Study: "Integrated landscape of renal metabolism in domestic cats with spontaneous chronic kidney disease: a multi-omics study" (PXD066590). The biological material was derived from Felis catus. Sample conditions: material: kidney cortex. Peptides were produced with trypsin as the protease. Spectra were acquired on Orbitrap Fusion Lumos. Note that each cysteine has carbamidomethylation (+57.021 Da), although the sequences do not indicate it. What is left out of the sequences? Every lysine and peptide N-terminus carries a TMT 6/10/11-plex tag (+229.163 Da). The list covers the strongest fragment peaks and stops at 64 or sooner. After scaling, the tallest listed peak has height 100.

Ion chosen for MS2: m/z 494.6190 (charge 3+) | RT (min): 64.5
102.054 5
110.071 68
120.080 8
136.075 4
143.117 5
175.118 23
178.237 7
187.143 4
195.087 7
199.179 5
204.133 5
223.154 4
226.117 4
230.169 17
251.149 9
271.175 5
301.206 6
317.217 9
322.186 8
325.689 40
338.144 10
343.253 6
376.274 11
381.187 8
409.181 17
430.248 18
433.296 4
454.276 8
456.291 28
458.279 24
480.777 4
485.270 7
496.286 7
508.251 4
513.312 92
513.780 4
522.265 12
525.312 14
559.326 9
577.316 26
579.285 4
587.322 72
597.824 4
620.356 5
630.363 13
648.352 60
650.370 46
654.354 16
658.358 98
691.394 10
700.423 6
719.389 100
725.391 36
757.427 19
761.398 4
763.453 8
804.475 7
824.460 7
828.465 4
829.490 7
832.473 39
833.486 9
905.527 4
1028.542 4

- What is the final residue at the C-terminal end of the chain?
  It is arginine (R).

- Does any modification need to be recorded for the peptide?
  No.

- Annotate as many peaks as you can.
  175.118 y1 | 456.291 y4 | 513.312 y5 | 650.370 y6 | 325.689 y6^2 | 763.453 y7 | 905.527 y9 | 301.206 b1 | 430.248 b2 | 577.316 b3 | 648.352 b4 | 719.389 b5 | 832.473 b6 | 485.270 b7^2 | 513.780 b8^2 | 597.824 b10^2 | 271.175 y2-NH3 | 496.286 y5-NH3 | 620.356 a4 | 691.394 a5 | 804.475 a6 | 195.087 int HG | 223.154 int LH-CO | 226.117 int GPA | 251.149 int LH | 322.186 int ALH | 102.054 immonium E | 110.071 immonium H | 120.080 immonium F | 230.169 cleaved tag

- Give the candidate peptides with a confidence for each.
  - AEFAALHGPALR (99%)